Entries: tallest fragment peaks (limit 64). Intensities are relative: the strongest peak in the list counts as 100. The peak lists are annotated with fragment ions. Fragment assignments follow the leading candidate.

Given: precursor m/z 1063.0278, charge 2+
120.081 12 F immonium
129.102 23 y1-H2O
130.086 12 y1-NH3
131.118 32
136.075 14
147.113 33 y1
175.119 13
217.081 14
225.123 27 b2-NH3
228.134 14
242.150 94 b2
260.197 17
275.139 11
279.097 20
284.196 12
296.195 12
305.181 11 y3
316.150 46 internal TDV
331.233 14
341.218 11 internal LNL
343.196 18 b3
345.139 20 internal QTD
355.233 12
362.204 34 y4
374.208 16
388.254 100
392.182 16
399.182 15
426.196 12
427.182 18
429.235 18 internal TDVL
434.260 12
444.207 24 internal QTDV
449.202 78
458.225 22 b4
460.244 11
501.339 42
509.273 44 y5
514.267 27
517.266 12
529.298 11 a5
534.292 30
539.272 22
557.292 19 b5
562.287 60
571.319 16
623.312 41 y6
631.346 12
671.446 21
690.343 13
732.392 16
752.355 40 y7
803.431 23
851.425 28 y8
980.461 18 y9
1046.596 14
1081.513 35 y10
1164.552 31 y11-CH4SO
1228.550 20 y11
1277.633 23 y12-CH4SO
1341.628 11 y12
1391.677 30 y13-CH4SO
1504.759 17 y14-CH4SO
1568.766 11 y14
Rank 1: IQTDVLNLM[Oxidation]TEVENFGGTK, probability 99%
Chemical formula: C91H149N23O33S; Monoisotopic mass: 2124.0409 Da; Observed mass: 2124.041 Da; Order not fixed by the main ion series: I1-Q2, L6-N7, G17-T18

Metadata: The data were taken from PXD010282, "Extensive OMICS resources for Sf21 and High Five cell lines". Species listed for the study: Spodoptera frugiperda and Trichoplusia ni. Conditions of this sample: strain: Sf21; material: cells; extract: tryptic peptides, high pH reversed-phase prefractionated; method: MaxQuant Andromeda peak list, HCD FTMS. Protein cleavage by trypsin. Peaks come from MaxQuant's processed lists, in which most multiply charged fragments are given as 1+.